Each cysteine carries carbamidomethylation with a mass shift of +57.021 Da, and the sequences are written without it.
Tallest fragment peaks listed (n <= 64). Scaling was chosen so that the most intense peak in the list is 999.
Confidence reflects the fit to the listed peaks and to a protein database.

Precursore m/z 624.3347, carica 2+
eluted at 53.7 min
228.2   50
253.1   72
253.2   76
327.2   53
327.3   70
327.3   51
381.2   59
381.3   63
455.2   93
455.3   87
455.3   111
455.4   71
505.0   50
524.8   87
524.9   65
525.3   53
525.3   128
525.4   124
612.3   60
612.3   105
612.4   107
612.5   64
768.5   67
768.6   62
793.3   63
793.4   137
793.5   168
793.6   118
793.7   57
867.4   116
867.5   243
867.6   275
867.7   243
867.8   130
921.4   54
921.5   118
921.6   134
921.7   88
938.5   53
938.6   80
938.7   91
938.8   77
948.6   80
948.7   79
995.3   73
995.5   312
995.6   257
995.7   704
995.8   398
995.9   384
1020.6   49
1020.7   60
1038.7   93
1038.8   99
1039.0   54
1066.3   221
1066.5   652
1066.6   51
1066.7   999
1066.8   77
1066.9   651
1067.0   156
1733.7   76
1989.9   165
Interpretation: LNVKPESVQAY - 90%
Mass error: -0.7 ppm
Intensity explained: 29%
Bond coverage: 7 of 10
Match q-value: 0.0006
Protein: L-lactate dehydrogenase (ldh, P62054)
Position in protein: 164-174
Peptide ends: one end was not made by the enzyme
Fragment ions:
228.2   50 <b2>
253.1   72 <unassigned>
253.2   76 <y2>
327.2   53 <unassigned>
327.3   70 <b3>
327.3   51 <unassigned>
381.2   59 <unassigned>
381.3   63 <y3>
455.2   93 <unassigned>
455.3   87 <unassigned>
455.3   111 <b4>
455.4   71 <unassigned>
505.0   50 <unassigned>
524.8   87 <unassigned>
524.9   65 <unassigned>
525.3   53 <unassigned>
525.3   128 <unassigned>
525.4   124 <unassigned>
612.3   60 <unassigned>
612.3   105 <unassigned>
612.4   107 <unassigned>
612.5   64 <unassigned>
768.5   67 <b7>
768.6   62 <unassigned>
793.3   63 <unassigned>
793.4   137 <unassigned>
793.5   168 <y7>
793.6   118 <unassigned>
793.7   57 <unassigned>
867.4   116 <unassigned>
867.5   243 <unassigned>
867.6   275 <b8>
867.7   243 <unassigned>
867.8   130 <unassigned>
921.4   54 <unassigned>
921.5   118 <unassigned>
921.6   134 <y8>
921.7   88 <unassigned>
938.5   53 <unassigned>
938.6   80 <unassigned>
938.7   91 <unassigned>
938.8   77 <unassigned>
948.6   80 <unassigned>
948.7   79 <unassigned>
995.3   73 <unassigned>
995.5   312 <unassigned>
995.6   257 <unassigned>
995.7   704 <b9>
995.8   398 <unassigned>
995.9   384 <unassigned>
1020.6   49 <unassigned>
1020.7   60 <y9>
1038.7   93 <a10>
1038.8   99 <unassigned>
1039.0   54 <unassigned>
1066.3   221 <unassigned>
1066.5   652 <unassigned>
1066.6   51 <unassigned>
1066.7   999 <b10>
1066.8   77 <unassigned>
1066.9   651 <unassigned>
1067.0   156 <unassigned>
1733.7   76 <unassigned>
1989.9   165 <unassigned>

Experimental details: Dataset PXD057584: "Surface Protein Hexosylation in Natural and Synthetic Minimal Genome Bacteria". The study covers Mycoplasmoides genitalium G37 and Mycoplasma mycoides subsp. capri str. GM12. Sample details: strain: JCVI-Syn3A; material: membrane-enriched cell fraction; genotype: synthetic minimal genome; medium: SP4 medium with 3 mg/mL maltose; time: stationary phase; extract: trypsin/Lys-C digest, C18 cleanup. The proteins had been digested by trypsin. MS/MS acquired on LTQ Orbitrap Velos Pro. MS2 resolution: low (0.5 m/z tolerance).